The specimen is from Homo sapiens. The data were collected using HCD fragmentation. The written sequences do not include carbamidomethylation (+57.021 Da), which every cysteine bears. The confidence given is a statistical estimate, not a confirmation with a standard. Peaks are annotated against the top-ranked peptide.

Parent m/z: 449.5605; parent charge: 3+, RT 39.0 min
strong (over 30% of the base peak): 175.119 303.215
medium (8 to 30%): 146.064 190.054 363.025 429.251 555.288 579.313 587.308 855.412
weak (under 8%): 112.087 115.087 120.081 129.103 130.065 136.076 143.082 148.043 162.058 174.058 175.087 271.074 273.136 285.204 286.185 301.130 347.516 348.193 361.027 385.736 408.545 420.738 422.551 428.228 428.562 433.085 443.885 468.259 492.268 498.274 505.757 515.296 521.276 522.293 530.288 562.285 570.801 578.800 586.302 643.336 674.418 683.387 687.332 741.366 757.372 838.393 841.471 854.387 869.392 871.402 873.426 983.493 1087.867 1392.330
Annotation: 175.119 -> y1 +R, 303.215 -> y2 +K, 515.296 -> y4 +PD, 385.736 -> y6²⁺ +VR, 429.251 -> y7²⁺ +S, 522.293 -> y8²⁺ +W, 579.313 -> y9²⁺ +N, 190.054 -> b1 +[+42.0106]-M[+15.9949], 285.204 -> y2-H2O, 286.185 -> y2-NH3, 420.738 -> y7-NH3²⁺, 570.801 -> y9-NH3²⁺, 162.058 -> a1, 428.228 -> prec-CH4SO³⁺, 443.885 -> prec-NH3³⁺, 273.136 -> internal-NW-CO, 301.130 -> internal-NW, 468.259 -> internal-VRPD, 112.087 -> imm. R-NH3, 428.562 -> prec-CH4SO³⁺ M+1
Candidates:
1. [+42.0106]-M[+15.9949]NWSVRPDKR (99%)
Intensity explained: 57%
Backbone bonds with an ion: 7 of 9
Source protein: DDB1- and CUL4-associated factor 7 (DCAF7, P61962)
Taxon: Homo sapiens